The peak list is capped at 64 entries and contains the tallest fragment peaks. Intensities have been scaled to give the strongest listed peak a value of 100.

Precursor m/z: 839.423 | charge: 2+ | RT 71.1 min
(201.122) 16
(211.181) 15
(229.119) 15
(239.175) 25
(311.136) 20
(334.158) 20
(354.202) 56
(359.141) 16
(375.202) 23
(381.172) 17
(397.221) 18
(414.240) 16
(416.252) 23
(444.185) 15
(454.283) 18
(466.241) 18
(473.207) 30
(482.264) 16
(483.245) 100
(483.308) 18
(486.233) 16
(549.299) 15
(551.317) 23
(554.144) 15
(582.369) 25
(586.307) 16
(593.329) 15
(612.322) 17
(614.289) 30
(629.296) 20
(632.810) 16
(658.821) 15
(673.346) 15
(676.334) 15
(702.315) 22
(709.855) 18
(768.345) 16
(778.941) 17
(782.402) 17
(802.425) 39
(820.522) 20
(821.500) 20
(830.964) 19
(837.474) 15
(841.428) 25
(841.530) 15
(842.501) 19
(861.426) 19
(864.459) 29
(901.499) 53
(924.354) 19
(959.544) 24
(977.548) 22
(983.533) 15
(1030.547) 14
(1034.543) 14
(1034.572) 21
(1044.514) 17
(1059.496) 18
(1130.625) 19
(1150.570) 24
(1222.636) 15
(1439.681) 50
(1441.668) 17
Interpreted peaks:
mz,ion
802.425,y7
901.499,y8
1439.681,y12
239.175,b2
354.202,b3
483.245,b4
614.289,b5
211.181,a2
Sequence: (+26)-VLDEMYVGQDELIK
Conf.: 40%
Not ruled out: something else 60%
Measured neutral mass: 1676.831 Da

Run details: organism=Arabidopsis thaliana. Experimental condition: extract: IgG bead affinity purification, in-gel tryptic digest. Proteolytic enzyme: trypsin. Mass spectrometer: maXis.